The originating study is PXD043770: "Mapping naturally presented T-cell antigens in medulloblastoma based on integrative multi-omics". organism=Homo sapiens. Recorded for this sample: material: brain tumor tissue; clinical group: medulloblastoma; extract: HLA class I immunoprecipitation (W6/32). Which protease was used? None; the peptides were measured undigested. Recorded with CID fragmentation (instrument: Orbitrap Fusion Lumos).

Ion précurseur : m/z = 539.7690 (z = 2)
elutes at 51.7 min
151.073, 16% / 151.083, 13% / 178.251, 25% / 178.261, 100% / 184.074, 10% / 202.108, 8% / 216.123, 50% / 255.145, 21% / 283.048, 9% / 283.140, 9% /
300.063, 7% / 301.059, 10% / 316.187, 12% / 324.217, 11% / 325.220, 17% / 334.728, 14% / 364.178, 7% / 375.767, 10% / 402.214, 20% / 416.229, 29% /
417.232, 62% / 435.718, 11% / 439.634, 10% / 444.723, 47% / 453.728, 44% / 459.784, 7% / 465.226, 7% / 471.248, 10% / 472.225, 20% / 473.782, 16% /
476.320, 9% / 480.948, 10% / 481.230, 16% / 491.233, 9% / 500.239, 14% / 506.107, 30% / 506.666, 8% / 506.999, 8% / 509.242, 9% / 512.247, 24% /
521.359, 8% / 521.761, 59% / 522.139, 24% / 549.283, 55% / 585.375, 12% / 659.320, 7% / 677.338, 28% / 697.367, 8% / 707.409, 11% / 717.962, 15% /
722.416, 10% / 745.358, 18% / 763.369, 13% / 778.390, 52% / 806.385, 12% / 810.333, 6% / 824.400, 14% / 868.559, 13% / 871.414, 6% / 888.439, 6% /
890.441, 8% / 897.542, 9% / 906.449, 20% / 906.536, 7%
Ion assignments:
255.145 → y2 +HV
402.214 → y3 +F
549.283 → y4 +F
778.390 → y6 +TQ
906.449 → y7 +Q
453.728 → y7++
824.400 → b7
481.230 → b8++ +H
888.439 → y7-H2O
444.723 → y7-H2O++
283.140 → b3-H2O
512.247 → b5-H2O
659.320 → b6-H2O
806.385 → b7-H2O
472.225 → b8-H2O++
Best candidate: ATQTQFFHV
ID confidence: high
Competing matches: none
PTMs: none; Elemental formula: C50H71N13O14; Explained intensity: 31%; Backbone bonds with an ion: 6 of 8; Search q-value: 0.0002; Neutral mass: 1077.523 Da